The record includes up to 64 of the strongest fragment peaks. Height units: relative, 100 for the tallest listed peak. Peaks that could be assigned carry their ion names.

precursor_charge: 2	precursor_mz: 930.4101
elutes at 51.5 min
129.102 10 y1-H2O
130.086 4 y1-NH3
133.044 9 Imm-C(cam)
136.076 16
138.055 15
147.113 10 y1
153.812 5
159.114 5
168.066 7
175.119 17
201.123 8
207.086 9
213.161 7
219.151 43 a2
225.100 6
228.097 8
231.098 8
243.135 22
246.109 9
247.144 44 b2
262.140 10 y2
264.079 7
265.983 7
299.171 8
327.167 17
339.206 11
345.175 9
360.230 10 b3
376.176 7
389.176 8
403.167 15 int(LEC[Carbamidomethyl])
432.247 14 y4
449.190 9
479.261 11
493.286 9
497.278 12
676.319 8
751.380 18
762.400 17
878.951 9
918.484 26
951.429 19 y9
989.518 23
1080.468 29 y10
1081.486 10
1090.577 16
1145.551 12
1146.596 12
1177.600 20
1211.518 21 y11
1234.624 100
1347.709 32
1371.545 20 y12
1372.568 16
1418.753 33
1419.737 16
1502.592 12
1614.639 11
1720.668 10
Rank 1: FVLEC[Carbamidomethyl]MEESSSEGLDK (confidence 0.99)
Modifications: carbamidomethylation on C5 | Molecular formula: C77H122N18O31S2 | Monoisotopic mass: 1858.7965 Da | Mass error: +4.9 ppm | Explained intensity: 28% | Bond coverage: 9 of 15 | Measured neutral mass: 1858.806 Da

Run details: For digestion, trypsin was used. Precursor fragmentation: HCD.